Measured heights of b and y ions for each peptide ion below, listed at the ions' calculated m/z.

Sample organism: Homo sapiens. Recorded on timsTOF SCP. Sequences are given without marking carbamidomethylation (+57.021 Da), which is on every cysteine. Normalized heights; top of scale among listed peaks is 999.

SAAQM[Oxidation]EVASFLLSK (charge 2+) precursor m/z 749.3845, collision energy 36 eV
234.145; 538 y2
505.208; 401 b5
607.381; 572 y5
634.250; 999 b6
694.413; 837 y6
765.451; 589 y7
804.356; 717 b8
864.519; 333 y8

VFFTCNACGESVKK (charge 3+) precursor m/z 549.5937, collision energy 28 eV
247.144; 175 b2
275.208; 377 y2
374.276; 155 y3
394.213; 170 b3
404.205; 243 y7++
461.308; 181 y4
495.260; 209 b4
496.745; 116 y9++
576.760; 246 y10++
590.351; 110 y5
627.284; 284 y11++
647.372; 138 y6
655.291; 103 b5
700.818; 999 y12++
769.334; 134 b6
774.353; 205 y13++
807.403; 265 y7
878.440; 65 y8
992.483; 153 y9
1152.514; 200 y10
1253.561; 73 y11

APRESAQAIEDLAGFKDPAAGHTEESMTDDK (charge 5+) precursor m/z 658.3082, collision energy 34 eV
262.140; 711 y2
370.688; 468 b7++
377.167; 647 y3
406.206; 666 b8++
454.241; 160 b4
478.214; 781 y4
528.214; 948 y9++
541.273; 532 b5
596.743; 749 y10++
612.310; 737 b6
641.325; 391 b12++
660.772; 58 y12++
696.287; 570 y6
696.291; 493 y13++
705.355; 698 b14++
740.369; 999 b7
744.817; 800 y14++
802.331; 416 y15++
811.406; 435 b8
825.329; 519 y7
866.378; 756 y16++
924.490; 314 b9
954.372; 435 y8
968.423; 544 y18++
1048.524; 154 b21++
1055.420; 371 y9
1249.500; 320 y11
1320.537; 230 y12

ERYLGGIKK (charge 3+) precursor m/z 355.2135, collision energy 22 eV
286.151; 736 b2
445.313; 999 y4
449.214; 509 b3
502.335; 854 y5
562.298; 627 b4
676.341; 936 b6

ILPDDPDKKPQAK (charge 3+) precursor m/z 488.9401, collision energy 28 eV
439.255; 599 b4
443.261; 347 y4
456.269; 999 y8++
513.783; 531 y9++
554.282; 562 b5
571.296; 463 y10++
571.356; 205 y5
619.822; 689 y11++
676.364; 373 y12++
699.451; 405 y6
814.478; 452 y7
911.531; 873 y8
1026.558; 410 y9

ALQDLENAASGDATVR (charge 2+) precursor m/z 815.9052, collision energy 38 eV
313.187; 790 b3
375.235; 695 y3
428.214; 771 b4
446.272; 190 y4
541.298; 542 b5
618.321; 209 y6
670.341; 818 b6
705.353; 837 y7
776.390; 999 y8
784.384; 790 b7
847.427; 552 y9
855.421; 542 b8
926.458; 342 b9
961.470; 647 y10
1090.512; 685 y11
1203.596; 552 y12
1318.623; 476 y13

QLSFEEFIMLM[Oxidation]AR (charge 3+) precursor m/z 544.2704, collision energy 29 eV
393.191; 660 y3
506.276; 701 y4
605.293; 846 b5
637.316; 419 y5
695.331; 72 y11++
750.400; 999 y6
881.404; 427 b7

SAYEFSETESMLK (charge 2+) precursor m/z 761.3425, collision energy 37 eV
322.140; 777 b3
391.237; 381 y3
451.182; 999 b4
478.269; 62 y4
598.251; 694 b5
607.312; 728 y5
685.283; 624 b6
708.360; 541 y6
837.402; 631 y7
924.434; 375 y8
1071.503; 562 y9
1200.545; 305 y10

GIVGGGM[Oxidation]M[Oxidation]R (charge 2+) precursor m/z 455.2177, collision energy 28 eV
469.190; 751 y3
526.211; 462 y4
583.233; 528 y5
640.254; 999 y6
739.323; 859 y7

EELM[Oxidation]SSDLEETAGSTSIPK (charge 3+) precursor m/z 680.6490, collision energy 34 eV
244.166; 489 y2
259.092; 536 b2
357.250; 620 y3
372.177; 358 b3
431.237; 500 y9++
444.282; 321 y4
519.212; 352 b4
545.329; 221 y5
616.822; 473 y12++
632.361; 463 y6
689.383; 999 y7
693.276; 415 b6
760.420; 541 y8
761.368; 137 y15++
808.303; 400 b7
834.885; 337 y16++
861.468; 252 y9
921.387; 247 b8
1050.430; 520 b9
1179.472; 231 b10

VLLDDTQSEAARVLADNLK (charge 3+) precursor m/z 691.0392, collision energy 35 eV
374.240; 683 y3
441.271; 999 b4
560.304; 548 y5
673.388; 436 y6
873.437; 796 y16++
929.979; 819 y17++
999.595; 218 y9

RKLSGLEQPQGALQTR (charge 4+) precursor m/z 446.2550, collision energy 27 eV
271.674; 397 b5++
276.167; 296 y2
285.203; 531 b2
387.217; 270 y7++
392.737; 576 b7++
398.287; 273 b3
404.225; 580 y3
435.743; 584 y8++
456.767; 326 b8++
485.319; 460 b4
505.293; 326 b9++
517.309; 299 y4
542.341; 333 b5
569.322; 542 b10++
588.346; 621 y5
597.833; 236 b11++
645.368; 999 y6
655.425; 251 b6
773.426; 333 y7
784.468; 277 b7
912.526; 359 b8
998.538; 236 y9
1137.637; 251 b10